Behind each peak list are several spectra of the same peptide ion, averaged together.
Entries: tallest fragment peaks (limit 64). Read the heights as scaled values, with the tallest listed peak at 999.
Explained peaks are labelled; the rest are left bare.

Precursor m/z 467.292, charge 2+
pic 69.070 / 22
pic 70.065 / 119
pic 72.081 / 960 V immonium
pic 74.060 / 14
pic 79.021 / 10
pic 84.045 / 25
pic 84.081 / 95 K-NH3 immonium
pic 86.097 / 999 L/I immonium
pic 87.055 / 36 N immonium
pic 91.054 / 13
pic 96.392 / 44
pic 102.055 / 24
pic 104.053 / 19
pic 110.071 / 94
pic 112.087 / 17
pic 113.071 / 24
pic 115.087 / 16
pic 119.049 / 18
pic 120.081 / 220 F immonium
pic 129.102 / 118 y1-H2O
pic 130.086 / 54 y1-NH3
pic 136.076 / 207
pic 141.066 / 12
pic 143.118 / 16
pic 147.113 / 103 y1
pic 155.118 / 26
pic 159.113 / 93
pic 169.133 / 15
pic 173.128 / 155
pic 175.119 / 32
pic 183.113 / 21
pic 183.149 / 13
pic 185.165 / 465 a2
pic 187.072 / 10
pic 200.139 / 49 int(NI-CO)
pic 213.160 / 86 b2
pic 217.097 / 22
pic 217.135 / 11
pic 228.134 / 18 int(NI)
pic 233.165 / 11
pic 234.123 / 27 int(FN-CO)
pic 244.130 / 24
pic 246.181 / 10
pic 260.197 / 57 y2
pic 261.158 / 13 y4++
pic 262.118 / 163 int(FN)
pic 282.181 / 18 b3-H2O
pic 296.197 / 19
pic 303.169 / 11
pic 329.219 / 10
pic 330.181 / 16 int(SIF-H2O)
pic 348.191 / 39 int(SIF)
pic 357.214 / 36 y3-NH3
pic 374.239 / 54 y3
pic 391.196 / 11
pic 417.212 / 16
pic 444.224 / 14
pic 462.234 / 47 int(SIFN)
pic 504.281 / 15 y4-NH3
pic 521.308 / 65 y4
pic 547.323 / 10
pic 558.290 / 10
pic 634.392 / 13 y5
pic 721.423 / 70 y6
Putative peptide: VLSIFNIK
Confidence: 99%
Formula: C45H76N10O11 | Calculated mass: 932.5695 Da | Share of listed intensity explained: 76% | Bonds covered: 6 of 7 | Order not fixed by the main ion series: V1-L2

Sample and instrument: The sample analysed here came from Escherichia coli. Fragmented using HCD.